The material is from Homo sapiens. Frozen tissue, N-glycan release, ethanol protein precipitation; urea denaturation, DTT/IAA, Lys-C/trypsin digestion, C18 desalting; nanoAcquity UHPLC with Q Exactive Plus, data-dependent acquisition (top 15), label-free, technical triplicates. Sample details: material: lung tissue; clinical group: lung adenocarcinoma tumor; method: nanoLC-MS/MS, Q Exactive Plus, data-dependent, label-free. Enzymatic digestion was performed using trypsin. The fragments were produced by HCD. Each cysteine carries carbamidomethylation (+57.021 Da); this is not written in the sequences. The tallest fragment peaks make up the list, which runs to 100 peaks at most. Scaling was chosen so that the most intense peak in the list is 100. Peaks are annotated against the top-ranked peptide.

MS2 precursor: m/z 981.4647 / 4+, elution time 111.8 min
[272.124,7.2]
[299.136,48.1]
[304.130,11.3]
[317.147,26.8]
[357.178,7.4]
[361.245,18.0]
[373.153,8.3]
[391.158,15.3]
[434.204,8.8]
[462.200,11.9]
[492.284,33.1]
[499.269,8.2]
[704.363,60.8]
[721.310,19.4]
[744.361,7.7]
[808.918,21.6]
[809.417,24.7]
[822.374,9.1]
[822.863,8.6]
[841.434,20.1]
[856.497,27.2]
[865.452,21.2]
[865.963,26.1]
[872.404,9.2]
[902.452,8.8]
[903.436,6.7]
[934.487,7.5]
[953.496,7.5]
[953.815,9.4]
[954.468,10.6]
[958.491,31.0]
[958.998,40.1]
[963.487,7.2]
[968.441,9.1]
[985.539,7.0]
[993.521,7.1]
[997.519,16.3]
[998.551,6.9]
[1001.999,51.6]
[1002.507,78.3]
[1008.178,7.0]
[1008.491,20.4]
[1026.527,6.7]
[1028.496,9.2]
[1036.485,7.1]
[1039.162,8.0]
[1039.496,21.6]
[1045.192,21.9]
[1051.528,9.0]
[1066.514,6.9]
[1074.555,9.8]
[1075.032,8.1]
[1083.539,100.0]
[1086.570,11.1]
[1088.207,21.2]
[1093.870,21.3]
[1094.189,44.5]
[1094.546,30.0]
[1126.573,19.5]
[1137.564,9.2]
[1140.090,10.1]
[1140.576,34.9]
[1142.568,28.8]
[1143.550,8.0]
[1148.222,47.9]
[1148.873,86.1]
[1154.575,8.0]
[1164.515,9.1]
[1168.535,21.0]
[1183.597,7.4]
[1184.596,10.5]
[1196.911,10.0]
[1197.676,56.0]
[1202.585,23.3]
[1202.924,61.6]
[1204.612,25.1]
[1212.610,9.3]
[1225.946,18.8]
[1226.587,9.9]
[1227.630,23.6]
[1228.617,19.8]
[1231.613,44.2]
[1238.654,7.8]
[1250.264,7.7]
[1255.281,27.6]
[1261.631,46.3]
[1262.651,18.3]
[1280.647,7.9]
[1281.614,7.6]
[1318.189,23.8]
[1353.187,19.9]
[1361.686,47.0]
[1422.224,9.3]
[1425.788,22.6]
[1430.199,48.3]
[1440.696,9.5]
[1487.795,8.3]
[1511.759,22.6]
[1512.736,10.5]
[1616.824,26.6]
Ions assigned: 1083.539 -> y17^2+, 1002.507 -> y16^2+ 13C, 1202.924 -> y28^3+ 13C, 704.363 -> y6, 1001.999 -> y16^2+, 1430.199 -> y23^2+, 299.136 -> b4-H2O, 1148.222 -> y27^3+, 1361.686 -> y22^2+, 1261.631 -> y20^2+, 1231.613 -> y29^3+, 958.998 -> y15^2+ 13C, 492.284 -> y4, 958.491 -> y15^2+, 1255.281 -> y30^3+, 317.147 -> b4, 1616.824 -> y13, 1204.612 -> y19^2+, 809.417 -> y13^2+ 13C, 1318.189 -> y21^2+, 1227.630 -> y10, 1202.585 -> y28^3+, 1511.759 -> y24^2+, 808.918 -> y13^2+, 1093.870 -> y26^3+, 865.452 -> y14^2+, 841.434 -> y7, 1353.187 -> y22-NH3^2+, 1126.573 -> y9, 361.245 -> y3, 997.519 -> y8, 462.200 -> b5-H2O, 1140.090 -> y18^2+, 1074.555 -> y17-H2O^2+, 953.815 -> y23^3+, 1487.795 -> y12, 499.269 -> y8^2+, 1075.032 -> y17-NH3^2+, 357.178 -> internal LNE, 1008.178 -> y24^3+
Top hit: ASASYYEQYHSLNEIYSWIEFITERHPDMLTK selected as M+1
Conf.: moderate
Alternative assignments: ASASYYEQ(+0.98)YHSLNEIYSWIEFITERHPDMLTK [very weak]
From protein: Carboxypeptidase B2 (CPB2, Q96IY4)
Organism: Homo sapiens
Measured neutral mass: 3921.830 Da (M+1 peak)